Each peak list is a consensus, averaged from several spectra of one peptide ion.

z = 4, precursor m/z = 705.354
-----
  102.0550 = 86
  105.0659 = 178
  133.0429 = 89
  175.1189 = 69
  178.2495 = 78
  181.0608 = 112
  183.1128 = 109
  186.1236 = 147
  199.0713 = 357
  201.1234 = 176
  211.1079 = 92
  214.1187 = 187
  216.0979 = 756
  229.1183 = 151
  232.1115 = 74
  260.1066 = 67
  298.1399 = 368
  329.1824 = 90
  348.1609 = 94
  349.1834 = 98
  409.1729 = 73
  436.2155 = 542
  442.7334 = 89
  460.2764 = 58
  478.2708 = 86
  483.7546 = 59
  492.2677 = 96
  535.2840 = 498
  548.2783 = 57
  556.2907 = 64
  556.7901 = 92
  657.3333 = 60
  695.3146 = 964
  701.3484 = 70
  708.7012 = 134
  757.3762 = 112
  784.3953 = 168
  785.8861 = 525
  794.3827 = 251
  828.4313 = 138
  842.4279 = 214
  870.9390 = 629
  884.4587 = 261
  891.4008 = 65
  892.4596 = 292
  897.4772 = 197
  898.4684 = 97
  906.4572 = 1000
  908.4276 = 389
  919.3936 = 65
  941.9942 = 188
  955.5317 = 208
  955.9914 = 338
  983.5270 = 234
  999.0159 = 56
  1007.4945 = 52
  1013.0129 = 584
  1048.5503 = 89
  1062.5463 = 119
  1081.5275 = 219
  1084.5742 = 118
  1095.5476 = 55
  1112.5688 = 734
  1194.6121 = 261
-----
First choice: RLLEGEEQRLC(cam)EGIGAVNVC(cam)VSSSR
Posterior probability: 0.98
Lower-ranked matches: none
Modified residues: carbamidomethylation on C11 and carbamidomethylation on C20
Share of listed intensity explained: 52%
Backbone bonds with an ion: 12 of 24
Source protein: Keratin, type II cuticular Hb1 (KRT81, Q14533)
Protein's organism: Homo sapiens
Order not shown by the fragments: R1-E12
Peak annotations:
-----
  102.0550 = 86 "imm. E"
  105.0659 = 178 "?"
  133.0429 = 89 "imm. C(cam)"
  175.1189 = 69 "y1"
  178.2495 = 78 "?"
  181.0608 = 112 "?"
  183.1128 = 109 "?"
  186.1236 = 147 "int(VN-CO)"
  199.0713 = 357 "?"
  201.1234 = 176 "?"
  211.1079 = 92 "?"
  214.1187 = 187 "int(VN)"
  216.0979 = 756 "?"
  229.1183 = 151 "?"
  232.1115 = 74 "int(VC(cam)-CO)"
  260.1066 = 67 "int(VC(cam))"
  298.1399 = 368 "?"
  329.1824 = 90 "?"
  348.1609 = 94 "y6^2"
  349.1834 = 98 "y3"
  409.1729 = 73 "?"
  436.2155 = 542 "y4"
  442.7334 = 89 "?"
  460.2764 = 58 "?"
  478.2708 = 86 "?"
  483.7546 = 59 "?"
  492.2677 = 96 "?"
  535.2840 = 498 "y5"
  548.2783 = 57 "?"
  556.2907 = 64 "?"
  556.7901 = 92 "?"
  657.3333 = 60 "?"
  695.3146 = 964 "y6"
  701.3484 = 70 "?"
  708.7012 = 134 "b19^3"
  757.3762 = 112 "b12^2"
  784.3953 = 168 "?"
  785.8861 = 525 "b13^2"
  794.3827 = 251 "y7"
  828.4313 = 138 "?"
  842.4279 = 214 "b14^2"
  870.9390 = 629 "b15^2"
  884.4587 = 261 "?"
  891.4008 = 65 "y8-NH3"
  892.4596 = 292 "?"
  897.4772 = 197 "?"
  898.4684 = 97 "?"
  906.4572 = 1000 "b16^2"
  908.4276 = 389 "y8"
  919.3936 = 65 "?"
  941.9942 = 188 "?"
  955.5317 = 208 "?"
  955.9914 = 338 "b17^2"
  983.5270 = 234 "?"
  999.0159 = 56 "?"
  1007.4945 = 52 "y9"
  1013.0129 = 584 "b18^2"
  1048.5503 = 89 "?"
  1062.5463 = 119 "b19^2"
  1081.5275 = 219 "?"
  1084.5742 = 118 "?"
  1095.5476 = 55 "?"
  1112.5688 = 734 "?"
  1194.6121 = 261 "?"
-----

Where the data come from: Sampled organism(s): Homo sapiens. Method used for fragmentation: HCD.